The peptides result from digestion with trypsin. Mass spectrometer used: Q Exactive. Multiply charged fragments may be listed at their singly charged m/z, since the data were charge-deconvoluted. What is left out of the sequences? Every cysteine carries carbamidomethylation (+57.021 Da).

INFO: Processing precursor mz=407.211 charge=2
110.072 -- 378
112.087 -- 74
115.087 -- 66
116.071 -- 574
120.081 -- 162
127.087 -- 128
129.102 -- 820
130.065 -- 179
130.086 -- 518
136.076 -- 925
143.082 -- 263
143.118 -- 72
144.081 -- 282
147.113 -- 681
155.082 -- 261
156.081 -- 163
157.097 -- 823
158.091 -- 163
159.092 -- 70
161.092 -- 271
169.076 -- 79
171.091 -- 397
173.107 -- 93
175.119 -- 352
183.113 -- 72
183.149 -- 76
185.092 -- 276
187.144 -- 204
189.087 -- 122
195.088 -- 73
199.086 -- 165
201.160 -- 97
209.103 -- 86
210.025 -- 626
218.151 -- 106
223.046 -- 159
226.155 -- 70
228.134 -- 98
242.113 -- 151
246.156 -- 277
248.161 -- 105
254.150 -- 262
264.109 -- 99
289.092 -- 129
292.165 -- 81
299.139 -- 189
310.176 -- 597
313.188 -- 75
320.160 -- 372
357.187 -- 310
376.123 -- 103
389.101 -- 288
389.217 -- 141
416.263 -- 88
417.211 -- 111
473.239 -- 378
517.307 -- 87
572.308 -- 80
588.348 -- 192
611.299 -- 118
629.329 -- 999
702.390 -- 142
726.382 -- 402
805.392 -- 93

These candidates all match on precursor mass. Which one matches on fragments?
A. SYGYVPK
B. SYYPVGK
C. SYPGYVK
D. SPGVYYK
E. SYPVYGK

Which one? D, SPGVYYK.

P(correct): 99%
Fragment assignments: 129.102 (y1-H2O) | 130.086 (y1-NH3) | 136.076 (Y immonium) | 147.113 (y1) | 157.097 (a2) | 185.092 (b2) | 242.113 (b3) | 254.150 (int PGV) | 292.165 (y2-H2O) | 310.176 (y2) | 320.160 (int GVY) | 417.211 (int PGVY) | 473.239 (y3) | 572.308 (y4) | 629.329 (y5) | 726.382 (y6)